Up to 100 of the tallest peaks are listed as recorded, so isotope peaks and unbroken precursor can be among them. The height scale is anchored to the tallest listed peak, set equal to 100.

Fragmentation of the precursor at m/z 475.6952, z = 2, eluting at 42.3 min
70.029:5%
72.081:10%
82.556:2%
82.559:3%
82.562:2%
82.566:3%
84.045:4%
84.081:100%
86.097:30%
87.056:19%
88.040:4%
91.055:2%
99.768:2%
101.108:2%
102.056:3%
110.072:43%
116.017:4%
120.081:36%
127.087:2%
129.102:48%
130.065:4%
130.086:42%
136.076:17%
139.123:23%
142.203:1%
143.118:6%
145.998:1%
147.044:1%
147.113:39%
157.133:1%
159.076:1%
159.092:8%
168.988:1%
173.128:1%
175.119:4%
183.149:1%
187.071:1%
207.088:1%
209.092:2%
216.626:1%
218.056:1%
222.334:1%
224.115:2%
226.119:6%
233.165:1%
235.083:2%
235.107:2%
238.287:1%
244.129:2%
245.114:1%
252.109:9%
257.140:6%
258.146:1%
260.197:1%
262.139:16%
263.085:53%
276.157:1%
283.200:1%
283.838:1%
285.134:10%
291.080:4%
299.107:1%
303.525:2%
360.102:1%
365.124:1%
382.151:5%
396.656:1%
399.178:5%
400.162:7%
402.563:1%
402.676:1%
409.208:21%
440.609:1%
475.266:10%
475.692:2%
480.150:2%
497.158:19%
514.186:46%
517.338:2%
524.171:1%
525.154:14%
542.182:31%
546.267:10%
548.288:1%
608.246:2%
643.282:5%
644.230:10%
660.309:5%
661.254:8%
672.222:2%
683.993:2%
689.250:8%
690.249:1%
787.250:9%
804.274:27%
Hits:
1. C(+39.99)FNHFDK (0.75)
Peak identities: y1 = 147.113, y2 = 262.139, y3 = 409.208, y4 = 546.267, y5 = 660.309, b2 = 291.080, b4 = 542.182, b5 = 689.250, b6 = 804.274, y1-H2O = 129.102, y1-NH3 = 130.086, y2-H2O = 244.129, y2-NH3 = 245.114, y5-NH3 = 643.282, b4-H2O = 524.171, b4-NH3 = 525.154, b5-NH3 = 672.222, b6-NH3 = 787.250, a1 = 116.017, a2 = 263.085, a4 = 514.186, a5 = 661.254, parent 2+ = 475.692, int(NH-CO) = 224.115, int(NH) = 252.109, int(HF-CO) = 257.140, int(HF) = 285.134, int(FNH) = 399.178, int(HFD) = 400.162, immonium K-NH3 = 84.081, immonium N = 87.056, immonium D = 88.040, immonium K = 101.108, immonium H = 110.072, immonium F = 120.081, int(HF-CO) isotope = 258.146, b5 isotope = 690.249

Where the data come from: The specimen is from Schistosoma mansoni. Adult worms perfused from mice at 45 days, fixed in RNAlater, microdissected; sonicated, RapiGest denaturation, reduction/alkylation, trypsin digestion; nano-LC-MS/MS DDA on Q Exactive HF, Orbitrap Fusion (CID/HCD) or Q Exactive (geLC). Conditions of this sample: material: esophageal fragment; time: adult, 45 days after mouse infection. Enzymatic digestion was performed using trypsin.